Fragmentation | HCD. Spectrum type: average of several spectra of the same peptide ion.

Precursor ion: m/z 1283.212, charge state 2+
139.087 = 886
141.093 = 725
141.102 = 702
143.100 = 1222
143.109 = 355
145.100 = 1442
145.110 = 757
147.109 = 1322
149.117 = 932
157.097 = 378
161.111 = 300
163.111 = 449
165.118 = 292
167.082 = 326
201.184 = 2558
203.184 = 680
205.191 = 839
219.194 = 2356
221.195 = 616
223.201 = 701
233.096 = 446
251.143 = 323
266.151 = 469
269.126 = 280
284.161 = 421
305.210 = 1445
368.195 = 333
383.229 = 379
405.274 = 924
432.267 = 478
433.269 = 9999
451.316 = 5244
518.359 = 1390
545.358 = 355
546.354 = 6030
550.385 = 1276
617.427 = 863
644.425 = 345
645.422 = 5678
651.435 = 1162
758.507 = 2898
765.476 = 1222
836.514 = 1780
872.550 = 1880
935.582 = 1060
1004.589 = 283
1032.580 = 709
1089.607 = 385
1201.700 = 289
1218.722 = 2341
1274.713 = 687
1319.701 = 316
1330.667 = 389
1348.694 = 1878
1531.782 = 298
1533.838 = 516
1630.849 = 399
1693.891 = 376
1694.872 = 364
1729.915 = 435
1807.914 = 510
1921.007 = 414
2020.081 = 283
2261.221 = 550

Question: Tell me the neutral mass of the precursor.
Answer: In daltons, 2564.409, from (m/z − 1.00728) × 2.

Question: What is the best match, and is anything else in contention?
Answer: (+304.21)-QIVLNC(+57.02)GEEPSVVANTVK(+304.21)
Match confidence: very strong, 99%

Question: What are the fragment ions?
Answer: 451.316 [y1] | 550.385 [y2] | 651.435 [y3] | 765.476 [y4] | 836.514 [y5] | 935.582 [y6] | 1218.722 [y9] | 1533.838 [y12] | 1693.891 [y13] | 1807.914 [y14] | 1921.007 [y15] | 2020.081 [y16] | 433.269 [b1] | 546.354 [b2] | 645.422 [b3] | 758.507 [b4] | 872.550 [b5] | 1032.580 [b6] | 1089.607 [b7] | 1531.782 [b11] | 1630.849 [b12] | 1729.915 [b13] | 1201.700 [y9-17] | 1330.667 [b9-17] | 405.274 [a1] | 518.359 [a2] | 617.427 [a3] | 1004.589 [a6] | 1274.713 [prec-17^2] | 266.151 [int PSV-18] | 284.161 [int PSV] | 383.229 [int PSVV] | 305.210 [tag ion] | 1694.872 [y13 M+1]

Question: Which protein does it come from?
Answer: Chaperonin GroEL (groEL, P0A6F5), residues 453 to 470.

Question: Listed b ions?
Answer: b1, b2, b3, b4, b5, b6, b7, b11, b12 and b13.